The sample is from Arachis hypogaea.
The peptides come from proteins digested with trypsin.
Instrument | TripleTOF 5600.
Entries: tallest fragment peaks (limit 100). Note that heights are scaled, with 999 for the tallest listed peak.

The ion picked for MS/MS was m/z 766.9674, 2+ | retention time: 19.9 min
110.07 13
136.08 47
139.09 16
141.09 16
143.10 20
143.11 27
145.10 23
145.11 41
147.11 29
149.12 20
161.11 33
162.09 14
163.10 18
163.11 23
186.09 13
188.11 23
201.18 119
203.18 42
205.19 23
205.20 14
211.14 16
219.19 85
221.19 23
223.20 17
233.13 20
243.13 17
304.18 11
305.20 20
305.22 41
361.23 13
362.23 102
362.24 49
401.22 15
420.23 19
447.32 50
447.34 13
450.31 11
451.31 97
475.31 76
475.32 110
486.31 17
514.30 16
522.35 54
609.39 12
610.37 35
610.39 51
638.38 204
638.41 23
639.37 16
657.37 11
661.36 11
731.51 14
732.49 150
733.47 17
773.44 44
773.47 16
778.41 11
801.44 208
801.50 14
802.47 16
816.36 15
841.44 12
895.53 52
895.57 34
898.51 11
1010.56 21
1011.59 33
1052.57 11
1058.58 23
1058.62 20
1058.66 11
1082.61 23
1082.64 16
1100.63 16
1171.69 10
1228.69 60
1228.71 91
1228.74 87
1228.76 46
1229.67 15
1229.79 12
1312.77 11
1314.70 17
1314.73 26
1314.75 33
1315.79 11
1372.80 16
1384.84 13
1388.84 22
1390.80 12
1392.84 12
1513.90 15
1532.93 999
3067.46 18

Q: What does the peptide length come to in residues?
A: The peptide is 8 residues long.

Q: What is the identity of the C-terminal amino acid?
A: Lysine, i.e. K.

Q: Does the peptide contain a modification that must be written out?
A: Yes, specifically an iTRAQ 8-plex tag on the N-terminus and an iTRAQ 8-plex tag on K8.

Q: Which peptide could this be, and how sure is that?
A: [iTRAQ8plex]-GLYYPIAK[iTRAQ8plex] (99%)

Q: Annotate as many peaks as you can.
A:
| m/z | ion |
|---|---|
| 1532.93 | precursor |
| 801.44 | b4 |
| 638.38 | b3 |
| 732.49 | y4 |
| 475.32 | b2 |
| 362.23 | b1 |
| 451.31 | y1 |
| 522.35 | y2 |
| 610.39 | a3 |
| 447.32 | a2 |
| 136.08 | immonium Y |
| 895.57 | y5 |
| 1011.59 | b6 |
| 1082.61 | b7 |
| 1058.62 | y6 |
| 898.51 | b5 |
| 1171.69 | y7 |

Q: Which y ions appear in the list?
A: y1, y2, y4, y5, y6 and y7.